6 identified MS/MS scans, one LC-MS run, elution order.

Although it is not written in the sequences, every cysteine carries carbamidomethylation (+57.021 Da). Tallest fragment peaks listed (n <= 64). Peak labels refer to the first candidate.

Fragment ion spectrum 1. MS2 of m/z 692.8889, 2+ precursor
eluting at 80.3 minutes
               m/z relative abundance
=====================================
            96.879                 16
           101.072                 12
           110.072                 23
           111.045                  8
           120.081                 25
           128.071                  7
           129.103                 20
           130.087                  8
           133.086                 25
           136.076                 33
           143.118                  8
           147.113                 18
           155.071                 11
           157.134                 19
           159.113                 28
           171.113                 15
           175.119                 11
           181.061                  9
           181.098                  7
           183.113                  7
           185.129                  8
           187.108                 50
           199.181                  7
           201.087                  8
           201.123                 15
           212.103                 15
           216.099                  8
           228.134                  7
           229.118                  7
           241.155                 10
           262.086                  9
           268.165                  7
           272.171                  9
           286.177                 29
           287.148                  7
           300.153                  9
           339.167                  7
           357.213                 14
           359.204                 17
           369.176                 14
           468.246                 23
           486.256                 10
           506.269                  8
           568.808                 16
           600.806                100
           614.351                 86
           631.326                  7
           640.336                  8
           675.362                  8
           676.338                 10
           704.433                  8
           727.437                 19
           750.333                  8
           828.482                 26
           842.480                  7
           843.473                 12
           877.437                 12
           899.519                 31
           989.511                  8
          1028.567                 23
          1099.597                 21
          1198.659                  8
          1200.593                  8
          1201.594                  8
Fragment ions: {"y1-H2O": 129.103, "y1-NH3": 130.087, "internal VA-CO": 143.118, "y1": 147.113, "a2": 159.113, "internal VA": 171.113, "b2": 187.108, "internal AE": 201.087, "b3-H2O": 268.165, "b3": 286.177, "internal VAE": 300.153, "b4": 357.213, "internal PGDV": 369.176, "b5-H2O": 468.246, "b5": 486.256, "y10-NH3 2+": 506.269, "y6": 614.351, "b7-H2O": 640.336, "y7": 727.437, "y8": 828.482, "y9": 899.519, "y10": 1028.567, "y11": 1099.597, "y12": 1198.659}
Interpretation: SVVAEATIPGDVVK
Conf.: confident, 99%
Molecular formula: C61H105N15O21
Precursor mass error: +1.7 ppm

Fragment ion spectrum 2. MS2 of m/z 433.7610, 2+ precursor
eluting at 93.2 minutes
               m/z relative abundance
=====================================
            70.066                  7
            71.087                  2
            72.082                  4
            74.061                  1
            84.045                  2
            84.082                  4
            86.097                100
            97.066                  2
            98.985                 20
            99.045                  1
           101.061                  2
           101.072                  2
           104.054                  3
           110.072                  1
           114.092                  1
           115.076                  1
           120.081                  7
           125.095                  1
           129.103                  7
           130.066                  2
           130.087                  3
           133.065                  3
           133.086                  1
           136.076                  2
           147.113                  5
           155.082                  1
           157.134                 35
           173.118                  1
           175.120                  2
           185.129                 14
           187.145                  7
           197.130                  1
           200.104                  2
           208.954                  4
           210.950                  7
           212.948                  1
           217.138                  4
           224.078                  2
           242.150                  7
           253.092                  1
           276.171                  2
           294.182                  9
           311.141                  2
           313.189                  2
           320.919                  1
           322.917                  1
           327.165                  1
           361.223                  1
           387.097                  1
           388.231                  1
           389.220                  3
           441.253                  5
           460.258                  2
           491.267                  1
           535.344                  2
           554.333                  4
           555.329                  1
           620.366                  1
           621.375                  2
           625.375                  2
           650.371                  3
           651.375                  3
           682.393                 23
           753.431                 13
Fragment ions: {"K-NH3 immonium": 84.082, "L/I immonium": 86.097, "F immonium": 120.081, "y1-H2O": 129.103, "y1-NH3": 130.087, "y1": 147.113, "a2": 157.134, "b2": 185.129, "internal AGA": 200.104, "b3": 242.150, "y2-H2O": 276.171, "y2": 294.182, "b4": 313.189, "internal GALF": 389.220, "y3": 441.253, "y4": 554.333, "b6-H2O": 555.329, "y5": 625.375, "y6": 682.393, "y7": 753.431}
Interpretation: LAGALFFK
Conf.: confident, 99%
Molecular formula: C44H67N9O9
Precursor mass error: +1.5 ppm

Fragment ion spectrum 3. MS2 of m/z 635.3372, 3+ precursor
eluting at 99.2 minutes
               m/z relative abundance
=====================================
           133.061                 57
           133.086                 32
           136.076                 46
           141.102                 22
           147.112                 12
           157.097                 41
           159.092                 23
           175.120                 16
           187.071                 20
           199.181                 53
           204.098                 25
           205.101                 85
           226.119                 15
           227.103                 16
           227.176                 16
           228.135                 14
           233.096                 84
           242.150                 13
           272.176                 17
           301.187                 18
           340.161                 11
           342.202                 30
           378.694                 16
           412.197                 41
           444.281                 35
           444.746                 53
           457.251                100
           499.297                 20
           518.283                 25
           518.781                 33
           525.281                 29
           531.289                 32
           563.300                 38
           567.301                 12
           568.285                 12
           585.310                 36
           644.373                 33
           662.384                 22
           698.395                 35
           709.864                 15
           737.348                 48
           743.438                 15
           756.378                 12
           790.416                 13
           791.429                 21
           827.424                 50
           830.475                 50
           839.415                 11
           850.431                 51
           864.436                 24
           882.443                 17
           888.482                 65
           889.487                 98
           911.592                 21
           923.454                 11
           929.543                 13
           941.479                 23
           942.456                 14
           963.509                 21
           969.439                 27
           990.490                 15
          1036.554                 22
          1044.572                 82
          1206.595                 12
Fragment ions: {"y1": 175.120, "internal QPN": 340.161, "y4": 457.251, "y9-H2O 2+": 518.781, "y5-NH3": 568.285, "y5": 585.310, "y6": 698.395, "b6": 737.348, "y7": 827.424, "b7": 850.431, "y8": 941.479, "b8": 963.509, "y9-H2O": 1036.554, "b10": 1206.595}
Interpretation: IHEVEEILNELQPNAR
Conf.: confident, 99%
Molecular formula: C82H134N24O28
Precursor mass error: +5.2 ppm

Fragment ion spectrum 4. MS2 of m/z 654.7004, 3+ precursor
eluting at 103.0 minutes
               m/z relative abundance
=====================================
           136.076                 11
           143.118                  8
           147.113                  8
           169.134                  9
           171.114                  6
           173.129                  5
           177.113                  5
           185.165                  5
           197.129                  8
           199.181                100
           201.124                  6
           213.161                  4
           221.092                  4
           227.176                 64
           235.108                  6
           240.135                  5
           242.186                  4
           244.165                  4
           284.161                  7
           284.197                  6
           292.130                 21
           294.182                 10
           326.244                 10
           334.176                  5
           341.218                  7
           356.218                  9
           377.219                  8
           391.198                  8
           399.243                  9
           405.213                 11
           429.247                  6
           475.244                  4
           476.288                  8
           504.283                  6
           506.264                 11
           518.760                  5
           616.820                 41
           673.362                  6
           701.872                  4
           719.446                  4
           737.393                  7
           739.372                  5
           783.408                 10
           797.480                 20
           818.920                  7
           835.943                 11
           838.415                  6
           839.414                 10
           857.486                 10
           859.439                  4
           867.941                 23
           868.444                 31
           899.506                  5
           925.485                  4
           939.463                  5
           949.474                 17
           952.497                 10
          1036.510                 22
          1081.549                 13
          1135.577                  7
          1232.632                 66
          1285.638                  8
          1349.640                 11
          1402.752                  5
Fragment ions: {"Y immonium": 136.076, "internal VA-CO": 143.118, "y1": 147.113, "internal PV-CO": 169.134, "internal VA": 171.114, "internal LV-CO": 185.165, "internal PV": 197.129, "a2": 199.181, "internal LV": 213.161, "internal YG": 221.092, "b2": 227.176, "internal AY": 235.108, "internal PVS": 284.161, "internal LVA": 284.197, "internal AYG": 292.130, "y2": 294.182, "b3": 326.244, "internal VAY": 334.176, "internal VAYG": 391.198, "internal AYGL": 405.213, "y7 2+": 475.244, "y8 2+": 518.760, "y10 2+": 616.820, "y11 2+": 673.362, "y12 2+": 701.872, "y5": 737.393, "y13 2+": 783.408, "y14 2+": 818.920, "y7": 949.474, "y8": 1036.510, "y9": 1135.577, "y10": 1232.632, "y12": 1402.752}
Interpretation: ILVAYGLPVSPDEKWFK
Conf.: probable, 90%
Molecular formula: C96H144N20O24
Precursor mass error: +6.7 ppm

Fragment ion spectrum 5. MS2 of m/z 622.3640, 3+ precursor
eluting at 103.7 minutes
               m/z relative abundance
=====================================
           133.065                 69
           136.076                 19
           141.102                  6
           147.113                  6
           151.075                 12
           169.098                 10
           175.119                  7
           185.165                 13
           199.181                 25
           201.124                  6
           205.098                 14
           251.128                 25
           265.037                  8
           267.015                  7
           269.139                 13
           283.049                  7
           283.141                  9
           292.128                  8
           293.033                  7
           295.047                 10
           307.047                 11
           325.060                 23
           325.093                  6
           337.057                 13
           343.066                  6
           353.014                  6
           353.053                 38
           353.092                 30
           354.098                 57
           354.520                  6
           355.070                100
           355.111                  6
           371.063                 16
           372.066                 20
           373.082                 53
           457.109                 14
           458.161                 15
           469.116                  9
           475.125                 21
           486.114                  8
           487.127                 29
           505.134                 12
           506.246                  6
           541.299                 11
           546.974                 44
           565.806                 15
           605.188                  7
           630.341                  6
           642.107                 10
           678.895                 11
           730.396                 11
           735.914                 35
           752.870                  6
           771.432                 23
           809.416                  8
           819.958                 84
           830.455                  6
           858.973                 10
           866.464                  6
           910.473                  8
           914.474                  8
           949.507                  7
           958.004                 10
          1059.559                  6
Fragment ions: {"y1": 175.119, "a2": 199.181, "y4 2+": 283.141, "y15 3+": 546.974, "y10 2+": 565.806, "y12 2+": 678.895, "y13 2+": 735.914, "y14 2+": 771.432, "y15 2+": 819.958}
Interpretation: LLPANLLALGRPAFNER
Conf.: confident, 99%
Molecular formula: C85H141N25O22
Precursor mass error: +1.0 ppm

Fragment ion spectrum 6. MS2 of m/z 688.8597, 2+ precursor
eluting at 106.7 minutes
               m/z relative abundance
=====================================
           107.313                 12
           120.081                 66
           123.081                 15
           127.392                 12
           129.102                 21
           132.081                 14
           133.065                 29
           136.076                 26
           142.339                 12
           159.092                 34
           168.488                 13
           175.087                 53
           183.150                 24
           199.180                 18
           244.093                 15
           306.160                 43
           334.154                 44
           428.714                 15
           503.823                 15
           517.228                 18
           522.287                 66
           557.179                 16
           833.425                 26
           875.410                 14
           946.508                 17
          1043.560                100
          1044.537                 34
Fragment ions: {"F immonium": 120.081, "y1-H2O": 129.102, "W immonium": 159.092, "a2": 306.160, "b2": 334.154, "y9 2+": 522.287, "y7": 833.425, "y8": 946.508, "y9": 1043.560}
Interpretation: FWPLEDVLTEK
Conf.: probable, 90%
Molecular formula: C66H97N13O19
Precursor mass error: +1.8 ppm

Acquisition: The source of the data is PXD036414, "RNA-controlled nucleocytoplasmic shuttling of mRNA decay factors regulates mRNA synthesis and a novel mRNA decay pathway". The sample derives from Saccharomyces cerevisiae. Recorded for this sample: treatment: anti-FLAG pull-down (bait Xrn1-FLAG); extract: SDS-PAGE in-gel tryptic digest. Protein digestion was performed with trypsin. Mass spectrometer Q Exactive, fragmentation HCD.